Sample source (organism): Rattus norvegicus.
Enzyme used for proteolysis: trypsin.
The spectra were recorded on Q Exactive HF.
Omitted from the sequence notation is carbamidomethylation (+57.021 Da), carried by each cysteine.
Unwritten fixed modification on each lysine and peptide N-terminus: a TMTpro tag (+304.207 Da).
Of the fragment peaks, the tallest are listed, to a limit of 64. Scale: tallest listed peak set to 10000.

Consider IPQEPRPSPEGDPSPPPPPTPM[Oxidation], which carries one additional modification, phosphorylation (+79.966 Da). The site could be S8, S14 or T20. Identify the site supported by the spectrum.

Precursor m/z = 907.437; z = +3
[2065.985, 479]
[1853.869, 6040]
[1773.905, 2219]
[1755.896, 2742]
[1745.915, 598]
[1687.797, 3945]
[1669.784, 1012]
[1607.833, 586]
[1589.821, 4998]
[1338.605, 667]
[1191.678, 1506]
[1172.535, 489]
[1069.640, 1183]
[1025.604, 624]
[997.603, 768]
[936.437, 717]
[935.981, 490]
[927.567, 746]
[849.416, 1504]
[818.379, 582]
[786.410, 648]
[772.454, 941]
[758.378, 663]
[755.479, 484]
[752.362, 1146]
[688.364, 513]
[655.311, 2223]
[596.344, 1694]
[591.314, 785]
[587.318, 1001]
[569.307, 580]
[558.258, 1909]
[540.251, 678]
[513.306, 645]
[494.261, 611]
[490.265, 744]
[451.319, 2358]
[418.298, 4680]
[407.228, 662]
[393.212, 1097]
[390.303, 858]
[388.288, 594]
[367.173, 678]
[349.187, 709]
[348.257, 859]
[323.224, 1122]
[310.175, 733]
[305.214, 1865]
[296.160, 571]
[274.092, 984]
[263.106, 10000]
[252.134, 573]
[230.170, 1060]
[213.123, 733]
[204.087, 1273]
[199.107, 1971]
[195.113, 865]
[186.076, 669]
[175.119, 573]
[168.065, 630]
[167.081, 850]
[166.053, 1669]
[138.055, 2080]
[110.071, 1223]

Site assignment: S8 (IPQEPRPS[Phospho]PEGDPSPPPPPTPM[Oxidation]). On the basis of b10(2+) at 758.378 and b12 at 1687.797, the site that fits is S8, not S14. The evidence from y5 at 558.258, y6 at 655.311 and b12 at 1687.797 fits S8 and not T20.

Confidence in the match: 0.98
Marked peaks: 263.11 [y2], 1853.87 [b14-H2O], 1589.82 [b12-H3PO4], 418.30 [b1], 1687.80 [b12], 655.31 [y6], 1773.91 [b14-H3PO4], 199.11 [y2-CH4SO], 558.26 [y5], 305.21 [tag ion], 596.34 [b8-H3PO4(2+)], 166.05 [y1], 1191.68 [b8-H3PO4], 849.42 [y8], 752.36 [y7], 393.21 [int. PPPT], 1669.78 [b12-H2O], 587.32 [int. PPPPPT], 772.45 [b4], 195.11 [int. PP], 390.30 [a1], 591.31 [y6-CH4SO], 997.60 [a6], 490.27 [int. PPPPT], 540.25 [y5-H2O], 758.38 [b10(2+)], 513.31 [b6(2+)], 1025.60 [b6], 494.26 [y5-CH4SO], 296.16 [int. PPT], 688.36 [y7-CH4SO], 935.98 [b15-H3PO4(2+)], 2065.99 [b16]